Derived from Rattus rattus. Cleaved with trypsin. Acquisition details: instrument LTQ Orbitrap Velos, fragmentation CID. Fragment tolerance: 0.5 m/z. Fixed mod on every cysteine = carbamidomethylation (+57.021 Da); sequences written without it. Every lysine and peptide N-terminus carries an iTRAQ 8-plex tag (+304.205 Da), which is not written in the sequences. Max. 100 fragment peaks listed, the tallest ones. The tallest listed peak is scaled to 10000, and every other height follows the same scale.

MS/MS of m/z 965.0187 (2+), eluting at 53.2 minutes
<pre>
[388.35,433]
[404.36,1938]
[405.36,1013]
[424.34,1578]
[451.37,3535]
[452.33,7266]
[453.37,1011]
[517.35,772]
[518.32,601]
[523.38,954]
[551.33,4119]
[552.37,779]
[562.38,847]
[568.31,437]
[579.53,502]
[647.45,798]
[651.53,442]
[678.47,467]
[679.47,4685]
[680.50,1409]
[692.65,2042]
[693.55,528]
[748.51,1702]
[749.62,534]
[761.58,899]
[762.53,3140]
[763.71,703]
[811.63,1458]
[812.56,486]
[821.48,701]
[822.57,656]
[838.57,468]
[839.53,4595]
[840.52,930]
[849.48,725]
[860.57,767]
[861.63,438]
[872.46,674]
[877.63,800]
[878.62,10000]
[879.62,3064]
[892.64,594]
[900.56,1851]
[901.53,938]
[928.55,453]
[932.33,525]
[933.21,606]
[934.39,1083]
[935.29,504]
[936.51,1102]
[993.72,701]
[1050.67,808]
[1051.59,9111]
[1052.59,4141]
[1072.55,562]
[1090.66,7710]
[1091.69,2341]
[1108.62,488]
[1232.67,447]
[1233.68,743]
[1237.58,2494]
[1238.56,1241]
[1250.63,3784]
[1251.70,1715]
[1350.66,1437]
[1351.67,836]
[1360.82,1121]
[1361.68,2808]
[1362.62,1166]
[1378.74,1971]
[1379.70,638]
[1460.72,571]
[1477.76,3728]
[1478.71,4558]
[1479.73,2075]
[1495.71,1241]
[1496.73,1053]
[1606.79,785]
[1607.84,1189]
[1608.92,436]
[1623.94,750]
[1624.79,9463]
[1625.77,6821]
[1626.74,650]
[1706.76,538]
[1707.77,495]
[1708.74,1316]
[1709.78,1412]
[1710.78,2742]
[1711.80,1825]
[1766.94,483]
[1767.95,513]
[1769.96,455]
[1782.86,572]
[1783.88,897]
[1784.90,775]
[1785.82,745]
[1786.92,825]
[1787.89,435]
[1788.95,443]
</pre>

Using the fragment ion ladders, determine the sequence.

Given a precursor m/z of 965.0187 and a charge of 2+, the neutral mass equals 1928.023 Da.

Reading the y ions from the C-terminus, with water plus a proton (19.018) as the start:
y1 451.37: +432.35 = K(+304.21)
y2 579.53: +128.16 = Q
y3 692.65: +113.12 = L/I
y ion 878.62: +185.97 = a gap consistent with W, or A + D, or E + G, or S + V
y ion 993.72: +115.10 = D
y ion 1090.66: +96.94 = P
y ion 1250.63: +159.97 = C(+57.02)
y ion 1378.74: +128.11 = Q
y ion 1477.76: +99.02 = V
Last y ion to whole peptide (MH+): 451.27 = F with the terminal +304.21

Start at 1.007 (a proton) and follow the b series from the N-terminus:
b1 452.33: +451.32 = F with the terminal +304.21
b2 551.33: +99.00 = V
b3 679.47: +128.14 = Q
b4 839.53: +160.06 = C(+57.02)
b5 936.51: +96.98 = P
b6 1051.59: +115.08 = D
b7 1108.62: +57.03 = G
b8 1237.58: +128.96 = E
b9 1350.66: +113.08 = L/I
b10 1478.71: +128.05 = Q
Spacing between the final b ion and MH+ minus water: 432.31 = K(+304.21)

The matched sequence, FVQCPDGELQK, has a theoretical mass of 1928.029 Da. These steps cannot tell L from I.

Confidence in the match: 0.99
Annotated peaks: 424.34 a1, 451.37 y1, 452.33 b1, 453.37 b1 iso1, 523.38 a2, 551.33 b2, 552.37 b2 iso1, 562.38 y2-NH3, 579.53 y2, 651.53 a3, 679.47 b3, 680.50 b3 iso1, 692.65 y3, 693.55 y3 iso1, 839.53 b4, 840.52 b4 iso1, 860.57 y5-H2O, 878.62 y5, 879.62 y5 iso1, 936.51 b5, 993.72 y6, 1051.59 b6, 1052.59 b6 iso1, 1072.55 y7-H2O, 1090.66 y7, 1091.69 y7 iso1, 1108.62 b7, 1232.67 y8-H2O, 1233.68 y8-NH3, 1237.58 b8, 1238.56 b8 iso1, 1250.63 y8, 1251.70 y8 iso1, 1350.66 b9, 1351.67 b9 iso1, 1360.82 y9-H2O, 1361.68 y9-NH3, 1362.62 y9-NH3 iso1, 1378.74 y9, 1379.70 y9 iso1, 1477.76 y10, 1478.71 b10, 1479.73 b10 iso1